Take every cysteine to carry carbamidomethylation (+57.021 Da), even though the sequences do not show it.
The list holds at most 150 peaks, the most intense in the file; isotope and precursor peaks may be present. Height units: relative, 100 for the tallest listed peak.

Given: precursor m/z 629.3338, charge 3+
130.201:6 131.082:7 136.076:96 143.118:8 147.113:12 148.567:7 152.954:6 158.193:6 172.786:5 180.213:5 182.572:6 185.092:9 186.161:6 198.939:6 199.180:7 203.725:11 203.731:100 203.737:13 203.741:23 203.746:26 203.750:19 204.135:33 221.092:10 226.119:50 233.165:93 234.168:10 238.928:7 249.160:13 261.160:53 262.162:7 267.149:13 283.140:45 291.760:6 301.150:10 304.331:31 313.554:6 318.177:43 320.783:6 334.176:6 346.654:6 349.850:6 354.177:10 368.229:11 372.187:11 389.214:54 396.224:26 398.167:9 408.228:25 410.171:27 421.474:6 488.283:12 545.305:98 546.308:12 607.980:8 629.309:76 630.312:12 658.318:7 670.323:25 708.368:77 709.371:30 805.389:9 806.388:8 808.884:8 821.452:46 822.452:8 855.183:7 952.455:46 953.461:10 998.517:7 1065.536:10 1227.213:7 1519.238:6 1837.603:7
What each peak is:
147.113 y1
204.135 y2
318.177 y3
389.214 y4
488.283 y5
545.305 y6
708.368 y7
821.452 y8
261.160 b2
408.228 b3
670.323 b5
952.455 b8
1065.536 b9
301.150 y3-NH3
372.187 y4-NH3
233.165 a2
221.092 int YG
226.119 int PQ
283.140 int PQG
334.176 int LYG
396.224 int PQGI
398.167 int DPQG
410.171 int FFD
136.076 Imm-Y
234.168 a2 M+1
262.162 b2 M+1
546.308 y6 M+1
709.371 y7 M+1
822.452 y8 M+1
953.461 b8 M+1
Candidate: FLFFDPQGILYGVANGK
Confidence in the match: 0.99
Formula: C92H132N20O23; Theoretical neutral mass: 1884.9774 Da; Precursor mass error: +1.1 ppm; Cleavages seen: 12 of 16; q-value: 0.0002

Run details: Proteolysis was carried out with trypsin. Acquisition was done on Q Exactive.